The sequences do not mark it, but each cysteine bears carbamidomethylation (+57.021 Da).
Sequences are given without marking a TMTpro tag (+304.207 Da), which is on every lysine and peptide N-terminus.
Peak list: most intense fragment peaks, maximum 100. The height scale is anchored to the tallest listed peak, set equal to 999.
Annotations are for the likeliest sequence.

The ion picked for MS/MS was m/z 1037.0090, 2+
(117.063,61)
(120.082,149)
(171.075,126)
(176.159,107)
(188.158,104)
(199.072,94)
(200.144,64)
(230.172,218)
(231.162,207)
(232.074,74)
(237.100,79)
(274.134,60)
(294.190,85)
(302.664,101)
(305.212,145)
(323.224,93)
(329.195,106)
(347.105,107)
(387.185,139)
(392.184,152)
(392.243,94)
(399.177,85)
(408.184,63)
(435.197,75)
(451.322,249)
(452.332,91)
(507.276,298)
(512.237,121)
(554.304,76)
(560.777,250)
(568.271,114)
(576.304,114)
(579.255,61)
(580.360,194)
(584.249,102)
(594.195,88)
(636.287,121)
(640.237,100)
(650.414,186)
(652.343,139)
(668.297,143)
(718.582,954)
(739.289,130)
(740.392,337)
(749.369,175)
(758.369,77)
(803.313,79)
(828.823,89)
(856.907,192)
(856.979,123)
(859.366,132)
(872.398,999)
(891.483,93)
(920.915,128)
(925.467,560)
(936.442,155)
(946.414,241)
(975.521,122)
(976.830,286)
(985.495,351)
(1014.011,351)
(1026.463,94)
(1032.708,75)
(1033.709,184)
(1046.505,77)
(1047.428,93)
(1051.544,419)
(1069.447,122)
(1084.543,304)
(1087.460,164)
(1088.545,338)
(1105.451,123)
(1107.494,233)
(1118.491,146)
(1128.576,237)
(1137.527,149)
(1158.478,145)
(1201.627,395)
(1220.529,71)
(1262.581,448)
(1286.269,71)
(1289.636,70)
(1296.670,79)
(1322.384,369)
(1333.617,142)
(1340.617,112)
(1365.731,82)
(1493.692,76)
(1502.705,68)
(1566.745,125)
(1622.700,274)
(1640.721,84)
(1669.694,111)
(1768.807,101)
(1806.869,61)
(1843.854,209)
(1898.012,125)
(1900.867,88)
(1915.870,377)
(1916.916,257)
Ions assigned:
y_1 +K	451.322
y_2 +E	580.360
y_3 +C	740.392
y_5 +NA	925.467
y_6 +Y	1088.545
y_7 +I	1201.627
y_10 +SYD	1566.745
b_1 +S	392.243
b_2 +D	507.276
b_5 +SYD	872.398
b_6 +I	985.495
b_8 +YN	1262.581
b_9 +A	1333.617
b_11 +CE	1622.700
b_3-H2O	576.304
internal YDI	392.184
cleaved tag	305.212
Best hit: SDSYDIYNACEK, 99%
Molecular formula: C77[13C]14H139N17[15N]4O31S | Monoisotopic mass: 2072.0018 Da | Specificity: one end was not made by the enzyme | Order not shown by the fragments: S3-D5

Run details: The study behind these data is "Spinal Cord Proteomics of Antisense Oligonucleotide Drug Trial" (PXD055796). The biological source of the sample is Homo sapiens. Sample details: run type: fraction series; material: spinal cord tissue; extract: high-pH reversed-phase peptide fraction; fraction: 56. The digest was prepared with trypsin. The fragmentation method was HCD, and the measurements were made on Orbitrap Astral.